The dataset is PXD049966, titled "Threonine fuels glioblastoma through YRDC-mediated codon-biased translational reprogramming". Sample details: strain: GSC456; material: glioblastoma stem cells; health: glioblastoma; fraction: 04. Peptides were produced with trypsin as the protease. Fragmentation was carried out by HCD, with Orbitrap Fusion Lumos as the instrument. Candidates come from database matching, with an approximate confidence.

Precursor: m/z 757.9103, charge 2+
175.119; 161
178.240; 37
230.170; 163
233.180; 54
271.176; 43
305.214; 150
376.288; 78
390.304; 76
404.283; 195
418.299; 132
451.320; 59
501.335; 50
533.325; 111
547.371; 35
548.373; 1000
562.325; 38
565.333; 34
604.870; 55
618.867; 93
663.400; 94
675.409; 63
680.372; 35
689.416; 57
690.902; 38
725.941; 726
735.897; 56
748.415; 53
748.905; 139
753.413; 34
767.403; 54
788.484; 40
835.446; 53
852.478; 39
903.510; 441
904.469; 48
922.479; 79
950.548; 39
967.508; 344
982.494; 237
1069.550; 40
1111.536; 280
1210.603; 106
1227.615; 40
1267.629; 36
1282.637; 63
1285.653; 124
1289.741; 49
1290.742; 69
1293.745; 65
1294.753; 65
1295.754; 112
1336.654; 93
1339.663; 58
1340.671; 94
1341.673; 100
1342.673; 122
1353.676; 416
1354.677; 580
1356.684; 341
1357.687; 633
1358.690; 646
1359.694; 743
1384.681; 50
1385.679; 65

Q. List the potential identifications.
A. [TMTpro]-VESQSSFGTLR (confident)

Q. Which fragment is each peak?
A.
y1: 175.119
y2-NH3: 271.176
intact tag: 305.214
a1: 376.288
b1: 404.283
b2: 533.325
y6: 680.372
b4: 748.415
precursor-H2O^2+: 748.905
y7: 767.403
b5: 835.446
b6-H2O: 904.469
b6: 922.479
y9: 982.494
b7: 1069.550
y10: 1111.536
b9: 1227.615
Apparently also in the isolation window: [TMTpro]-LM[Oxidation]STVDPK[TMTpro] (2+, m/z 757.94): y1 451.320, y2 548.373, b2 565.333, y3 663.400, b4 753.413, b5 852.478, y6 950.548, b6 967.508